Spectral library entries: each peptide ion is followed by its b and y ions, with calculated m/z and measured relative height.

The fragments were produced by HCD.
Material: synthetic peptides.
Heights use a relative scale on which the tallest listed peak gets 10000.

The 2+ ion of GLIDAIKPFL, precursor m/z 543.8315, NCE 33
132.10 (1197) "y1+"; 171.11 (4119) "b2+";
279.17 (1519) "y2+"; 284.20 (865) "b3+";
376.22 (9268) "y3+"; 399.22 (680) "b4+";
458.78 (158) "y8++"; 470.26 (1322) "b5+";
504.32 (5981) "y4+"; 583.34 (252) "b6+";
617.40 (1992) "y5+"; 688.44 (3899) "y6+";
803.47 (10000) "y7+"; 808.49 (316) "b8+";
916.55 (2052) "y8+"; 955.56 (294) "b9+"

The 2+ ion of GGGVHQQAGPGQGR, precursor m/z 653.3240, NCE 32
175.12 (4294) "y1+"; 232.14 (2778) "y2+";
408.20 (6401) "b5+"; 514.27 (2454) "y5+";
518.26 (10000) "y10++"; 536.26 (5249) "b6+";
571.29 (9712) "y6+"; 642.33 (7202) "y7+";
664.32 (2812) "b7+"; 735.35 (3435) "b8+";
770.39 (9146) "y8+"; 898.45 (7798) "y9+";
1035.51 (2944) "y10+"

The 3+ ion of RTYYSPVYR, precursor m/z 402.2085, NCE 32
175.12 (10000) "y1+"; 258.16 (406) "b2+";
267.66 (1362) "y4++"; 338.18 (2001) "y2+";
421.22 (4026) "b3+"; 437.25 (2590) "y3+";
534.30 (5142) "y4+"; 584.28 (2673) "b4+";
621.34 (767) "y5+"; 671.31 (899) "b5+"

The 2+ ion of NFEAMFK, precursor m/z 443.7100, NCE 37
147.11 (7969) "y1+"; 294.18 (10000) "y2+";
425.22 (3416) "y3+"; 496.26 (5552) "y4+";
625.30 (1873) "y5+"

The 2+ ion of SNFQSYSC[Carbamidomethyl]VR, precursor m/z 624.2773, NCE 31
175.12 (937) "y1+"; 202.08 (5796) "b2+";
274.19 (392) "y2+"; 342.66 (77) "y5++";
349.15 (1925) "b3+"; 434.22 (752) "y3+";
450.21 (73) "y7++"; 477.21 (141) "b4+";
521.25 (2939) "y4+"; 523.74 (194) "y8++";
564.24 (106) "b5+"; 684.31 (3115) "y5+";
771.35 (10000) "y6+"; 899.40 (4666) "y7+";
1046.47 (2336) "y8+"

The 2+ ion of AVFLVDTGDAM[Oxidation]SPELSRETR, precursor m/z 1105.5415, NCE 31
175.12 (1202) "y1+"; 276.17 (2756) "y2+";
318.18 (3308) "b3+"; 405.21 (652) "y3+";
431.27 (2281) "b4+"; 530.33 (831) "b5+";
646.82 (8418) "y11++"; 761.43 (1226) "y6+";
783.36 (10000) "y14++"; 890.41 (499) "y16++";
918.46 (1090) "b9+"; 987.52 (1007) "y8+";
1020.49 (1041) "y18++"; 1074.55 (4153) "y9+";
1292.63 (1147) "y11+"

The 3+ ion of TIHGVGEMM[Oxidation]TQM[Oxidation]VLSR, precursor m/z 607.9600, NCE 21
175.12 (1736) "y1+"; 215.14 (610) "b2+";
262.15 (6304) "y2+"; 311.17 (1226) "y5++";
347.68 (321) "b7++"; 352.20 (1323) "b3+";
375.24 (4583) "y3+"; 413.20 (1387) "b8++";
425.73 (4099) "y7++"; 474.30 (4673) "y4+";
486.72 (8149) "b9++"; 499.24 (4541) "y8++";
537.24 (3962) "b10++"; 564.76 (4226) "y9++";
601.27 (5078) "b11++"; 621.34 (10000) "y5+";
657.80 (721) "y11++"; 674.79 (6147) "b12++";
694.35 (3250) "b7+"; 724.32 (4780) "b13++";
735.84 (1227) "y13++"; 749.40 (4634) "y6+";
780.86 (2634) "b14++"; 804.37 (1447) "y14++";
825.39 (4080) "b8+"; 850.45 (7700) "y7+";
972.43 (2546) "b9+"; 997.48 (1002) "y8+";
1073.48 (1002) "b10+"

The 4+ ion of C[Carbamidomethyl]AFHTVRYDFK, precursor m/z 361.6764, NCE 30
147.11 (6416) "y1+"; 232.08 (1071) "b2+";
258.60 (220) "b4++"; 294.18 (10000) "y2+";
355.85 (2170) "y8+++"; 364.69 (250) "y5++";
379.14 (329) "b3+"; 384.17 (181) "b9+++";
404.88 (1420) "y9+++"; 414.22 (825) "y6++";
428.56 (274) "y10+++"; 464.75 (2576) "y7++";
533.28 (3596) "y8++"; 606.81 (259) "y9++";
728.37 (512) "y5+"; 827.44 (833) "y6+";
928.49 (1411) "y7+"